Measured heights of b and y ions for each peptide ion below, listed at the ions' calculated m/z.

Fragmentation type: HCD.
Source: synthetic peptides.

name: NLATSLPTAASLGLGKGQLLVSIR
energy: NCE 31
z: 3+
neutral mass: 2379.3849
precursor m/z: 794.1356
175.1190   14 y1
228.1343   45 b2
288.2030   2 y2
299.1714   25 b3
375.2350   11 y3
400.2191   6 b4
474.3035   4 y4
587.3875   4 y5
600.3351   3 b6
620.8904   3 y12++
720.9485   5 y14++
756.4670   3 y15++
791.9856   3 y16++
842.5094   3 y17++
885.5516   15 y8
891.0358   100 y18++
947.5778   17 y19++
991.0939   13 y20++
1041.6177   22 y21++
1070.6681   20 y10
1077.1362   23 y22++
1183.7521   5 y11
1240.7736   20 y12
1353.8577   5 y13
1440.8896   13 y14
1511.9268   5 y15
1582.9639   3 y16
1781.0643   3 y18

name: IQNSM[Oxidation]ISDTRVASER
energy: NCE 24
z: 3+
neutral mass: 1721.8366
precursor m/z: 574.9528
175.1190   2 y1
242.1499   24 b2
356.1928   2 b3
409.7276   22 y7++
510.7571   6 y9++
567.2991   6 y10++
640.8168   4 y11++
684.3328   12 y12++
741.3543   100 y13++
805.3835   12 y14++
905.4033   2 b8

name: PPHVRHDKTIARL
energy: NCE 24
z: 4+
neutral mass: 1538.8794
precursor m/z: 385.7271
195.1128   1 b2
236.6657   4 y4++
280.4806   1 b7+++
287.1896   3 y5++
323.1789   11 b8+++
351.2371   3 y6++
356.8614   11 b9+++
359.2401   31 y3
394.5561   1 b10+++
420.2172   7 b7++
449.2652   14 y11+++
472.3242   25 y4
481.6161   100 y12+++
484.2647   30 b8++
573.3719   14 y5
604.8647   8 y10++
673.3942   3 y11++
701.4669   1 y6

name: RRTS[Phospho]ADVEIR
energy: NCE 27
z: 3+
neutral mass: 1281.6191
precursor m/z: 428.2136
157.1084   5 b2++
175.1190   25 y1
207.6322   6 b3++
258.6606   3 y4++
288.2030   100 y2
291.1314   12 b4++
384.1634   60 b6++
417.2456   28 y3
433.6976   18 b7++
498.2189   51 b8++
516.3140   46 y4
554.7610   3 b9++
631.3409   17 y5
702.3781   21 y6
767.3196   1 b6
995.4306   1 b8

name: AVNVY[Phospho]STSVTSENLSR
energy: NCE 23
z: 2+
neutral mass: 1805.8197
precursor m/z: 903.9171
171.1128   4 b2
175.1190   2 y1
262.1510   16 y2
285.1557   38 b3
384.2242   22 b4
489.2780   16 y4
618.3206   5 y5
627.2538   21 b5
705.3526   31 y6
712.3087   3 y12++
714.2858   5 b6
761.8429   18 y13++
806.4003   100 y7
815.3335   6 b7
818.8643   52 y14++
902.3655   9 b8
905.4687   29 y8
992.5007   32 y9
1001.4340   6 b9
1093.5483   18 y10
1102.4817   5 b10
1180.5804   51 y11
1423.6101   62 y12
1522.6785   12 y13

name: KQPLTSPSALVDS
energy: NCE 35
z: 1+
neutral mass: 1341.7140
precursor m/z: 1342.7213
221.0768   2 y2
257.1608   20 b2
320.1452   3 y3
354.2136   10 b3
433.2293   5 y4
467.2976   24 b4
504.2664   4 y5
568.3453   26 b5
655.3774   62 b6
688.3512   100 y7
752.4301   5 b7
775.3832   24 y8
839.4622   13 b8
876.4309   6 y9
910.4993   27 b9
1023.5833   38 b10
1086.5677   84 y11
1122.6517   28 b11
1214.6263   4 y12
1237.6787   30 b12

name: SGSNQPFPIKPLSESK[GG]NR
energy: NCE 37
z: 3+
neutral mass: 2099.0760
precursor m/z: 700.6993
145.0608   10 b2
175.1190   6 y1
232.0928   5 b3
289.1619   2 y2
346.1357   8 b4
474.1943   7 b5
522.7753   6 y8++
531.2997   3 y3
586.8228   13 y9++
618.3318   14 y4
691.8912   9 y11++
747.3744   6 y5
765.4254   3 y12++
813.9517   2 y13++
834.4064   24 y6
947.4905   10 y7
1044.5432   100 y8
1172.6382   13 y9
1285.7223   4 y10
1382.7750   11 y11
1529.8435   1 y12

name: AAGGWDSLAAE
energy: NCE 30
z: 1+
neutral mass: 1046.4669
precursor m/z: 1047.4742
219.0975   14 y2
257.1244   36 b4
443.2037   72 b5
558.2307   91 b6
645.2627   77 b7
758.3468   100 b8
829.3839   61 b9
900.4210   18 b10

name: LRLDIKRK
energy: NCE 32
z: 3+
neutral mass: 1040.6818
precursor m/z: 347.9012
147.1128   2 y1
216.1581   5 y3++
249.6554   2 b4++
270.1924   19 b2
272.7001   44 y4++
303.2139   46 y2
383.2765   6 b3
431.3089   83 y3
464.8062   3 y7++
498.3035   100 b4
544.3929   5 y4
659.4199   2 y5
739.4825   2 b6

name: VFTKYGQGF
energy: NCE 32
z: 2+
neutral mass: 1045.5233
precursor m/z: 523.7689
166.0863   27 y1
223.1077   20 y2
247.1441   26 b2
348.1918   3 b3
351.1663   4 y3
408.1878   3 y4
474.2347   1 y8++
571.2511   17 y5
639.3501   2 b5
696.3715   1 b6
699.3461   20 y6
800.3937   100 y7
824.4301   3 b7
881.4516   2 b8
947.4622   28 y8

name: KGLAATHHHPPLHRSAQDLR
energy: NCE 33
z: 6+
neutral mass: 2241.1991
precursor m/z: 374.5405
175.1190   66 y1
186.1237   10 b2
288.2030   100 y2
299.2078   15 b3
340.1979   4 b7++
370.2449   9 b4
383.2088   1 b11+++
398.2230   8 y10+++
403.2299   11 y3
408.7274   2 b8++
423.2330   2 y7++
430.5739   11 y11+++
441.2820   3 b5
476.2603   2 y12+++
491.7625   10 y8++
531.2885   2 y4
548.3045   6 y9++
596.8309   23 y10++
645.3573   19 y11++
679.3886   4 b7
689.3577   4 y6
713.8867   3 y12++
782.4162   2 y13++
816.4475   2 b8